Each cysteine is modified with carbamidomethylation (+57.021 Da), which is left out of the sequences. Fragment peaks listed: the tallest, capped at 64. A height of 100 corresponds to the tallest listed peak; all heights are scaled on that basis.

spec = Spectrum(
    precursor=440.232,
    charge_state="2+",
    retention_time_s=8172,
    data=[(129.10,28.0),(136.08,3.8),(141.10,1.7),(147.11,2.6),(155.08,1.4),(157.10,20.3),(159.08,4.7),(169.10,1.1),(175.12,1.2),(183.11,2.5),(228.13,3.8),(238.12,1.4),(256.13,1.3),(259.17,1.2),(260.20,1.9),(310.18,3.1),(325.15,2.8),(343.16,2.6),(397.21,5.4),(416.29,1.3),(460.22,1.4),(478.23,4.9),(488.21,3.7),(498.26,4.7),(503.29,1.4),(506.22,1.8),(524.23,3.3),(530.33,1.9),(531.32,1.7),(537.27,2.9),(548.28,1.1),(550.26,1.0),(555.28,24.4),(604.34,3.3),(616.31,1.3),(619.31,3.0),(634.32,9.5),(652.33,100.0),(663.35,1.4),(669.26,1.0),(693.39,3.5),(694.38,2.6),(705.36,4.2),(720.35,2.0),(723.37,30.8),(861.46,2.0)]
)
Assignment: GVAPGTSYK
Match confidence: 0.99
Modifications: none
Theoretical neutral mass: 878.4498 Da
Explained intensity: 83%
Bond coverage: 7 of 8
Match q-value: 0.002
From protein: Phosphoenolpyruvate carboxykinase [GTP] (pckG, A0A6N2S620)
Location: 321-329
Species: Schaalia odontolytica
Peptide ends: one end was not made by the enzyme
Order not fixed by the main ion series: G1-V2
Ion assignments:
147.11: y1 +K
310.18: y2 +Y
397.21: y3 +S
498.26: y4 +T
555.28: y5 +G
652.33: y6 +P
723.37: y7 +A
157.10: b2 +GV
228.13: b3 +A
537.27: y5-H2O
634.32: y6-H2O
705.36: y7-H2O
129.10: a2
141.10: int AP-CO
155.08: int PG
159.08: int GT
169.10: int AP
238.12: int PGT-H2O
256.13: int PGT
343.16: int PGTS
506.22: int PGTSY
136.08: Imm-Y

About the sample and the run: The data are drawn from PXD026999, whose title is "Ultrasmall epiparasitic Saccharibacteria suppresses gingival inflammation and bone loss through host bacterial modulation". The specimen is from Schaalia odontolytica. The study asks how association with the ultrasmall epibiont Saccharibacteria (TM7) changes its host bacterium Schaalia odontolytica XH001 and its ability to induce periodontal inflammation. Cell wall proteomes of XH001 cultures with and without the TM7 epibiont (5 biological replicates each) were compared by nanoLC-MS/MS. Peptides were produced with trypsin as the protease. What were the spectra measured on? Orbitrap Fusion.